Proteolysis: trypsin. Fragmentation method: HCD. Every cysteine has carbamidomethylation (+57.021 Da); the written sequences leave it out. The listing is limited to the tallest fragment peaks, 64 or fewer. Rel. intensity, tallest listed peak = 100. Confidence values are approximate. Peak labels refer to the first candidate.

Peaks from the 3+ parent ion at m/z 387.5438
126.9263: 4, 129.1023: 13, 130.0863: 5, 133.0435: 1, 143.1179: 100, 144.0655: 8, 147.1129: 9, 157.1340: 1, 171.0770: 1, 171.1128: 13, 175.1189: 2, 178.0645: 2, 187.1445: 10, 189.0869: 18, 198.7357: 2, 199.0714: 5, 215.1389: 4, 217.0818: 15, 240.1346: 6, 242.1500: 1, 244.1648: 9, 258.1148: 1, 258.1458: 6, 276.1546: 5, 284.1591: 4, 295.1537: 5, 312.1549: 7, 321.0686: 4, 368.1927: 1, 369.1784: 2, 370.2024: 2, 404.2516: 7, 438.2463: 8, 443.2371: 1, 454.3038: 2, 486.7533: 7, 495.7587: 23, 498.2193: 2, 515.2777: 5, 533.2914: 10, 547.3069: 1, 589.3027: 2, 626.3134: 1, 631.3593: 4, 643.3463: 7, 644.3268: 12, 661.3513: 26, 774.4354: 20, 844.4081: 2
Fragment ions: 143.1179 a2; 661.3513 y5; 495.7587 y8^2; 774.4354 y6; 189.0869 internal DT-CO; 217.0818 internal DT; 129.1023 y1-H2O; 171.1128 b2; 644.3268 y5-NH3; 533.2914 y4; 187.1445 internal TL-CO; 147.1129 y1; 438.2463 y7^2; 486.7533 y8-H2O^2; 643.3463 y5-H2O; 404.2516 y3; 258.1458 a3; 515.2777 y4-H2O; 130.0863 y1-NH3; 199.0714 internal DT-H2O; 276.1546 y2; 215.1389 internal TL; 369.1784 b4-H2O; 443.2371 b8^2; 242.1500 internal LQ
Putative peptide: GIDTLQEKEK, probability 99%
Modified residues: none
Elemental formula: C49H85N13O19
Precursor error: +0.9 ppm
Cleavages seen: 8 of 9
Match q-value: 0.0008
Neutral mass: 1159.610 Da
Stretches of unproven order: G1-I2